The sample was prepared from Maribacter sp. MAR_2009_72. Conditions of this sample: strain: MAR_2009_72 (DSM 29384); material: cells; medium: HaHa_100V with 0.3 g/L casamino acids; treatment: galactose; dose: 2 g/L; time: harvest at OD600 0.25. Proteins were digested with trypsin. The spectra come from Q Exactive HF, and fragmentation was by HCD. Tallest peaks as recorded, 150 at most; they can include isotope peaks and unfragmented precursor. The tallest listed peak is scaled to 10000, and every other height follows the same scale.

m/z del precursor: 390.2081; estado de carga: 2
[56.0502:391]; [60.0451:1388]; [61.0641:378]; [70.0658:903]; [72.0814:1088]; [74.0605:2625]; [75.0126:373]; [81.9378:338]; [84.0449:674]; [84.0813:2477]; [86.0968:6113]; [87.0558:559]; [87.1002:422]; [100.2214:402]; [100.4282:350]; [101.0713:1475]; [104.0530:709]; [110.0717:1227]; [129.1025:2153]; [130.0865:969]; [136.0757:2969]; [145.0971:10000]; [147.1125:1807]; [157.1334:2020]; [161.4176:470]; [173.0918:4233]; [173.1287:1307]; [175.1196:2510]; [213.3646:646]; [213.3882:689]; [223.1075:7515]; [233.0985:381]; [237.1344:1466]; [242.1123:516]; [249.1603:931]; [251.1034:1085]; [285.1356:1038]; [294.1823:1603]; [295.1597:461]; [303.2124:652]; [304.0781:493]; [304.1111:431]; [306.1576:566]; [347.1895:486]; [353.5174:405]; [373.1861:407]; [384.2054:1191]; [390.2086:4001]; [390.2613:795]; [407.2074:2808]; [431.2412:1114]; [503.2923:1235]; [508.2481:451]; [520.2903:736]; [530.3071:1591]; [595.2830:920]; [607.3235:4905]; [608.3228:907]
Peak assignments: [(60.05, "Imm-S"), (74.06, "a1"), (86.10, "Imm-L/I"), (87.10, "Imm-L/I 13C"), (104.05, "Imm-M"), (145.10, "a2"), (173.09, "b2"), (175.12, "y1"), (242.11, "b3-H2O"), (295.16, "y5-H2O++"), (306.16, "y2"), (390.21, "parent++"), (407.21, "y3"), (520.29, "y4"), (607.32, "y5"), (608.32, "y5 13C")]
Interpretation: TASITMR (prob. 98%)
Bonds covered: 5 of 6
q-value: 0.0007
Observed mass: 778.402 Da
Order not fixed by the main ion series: T1-A2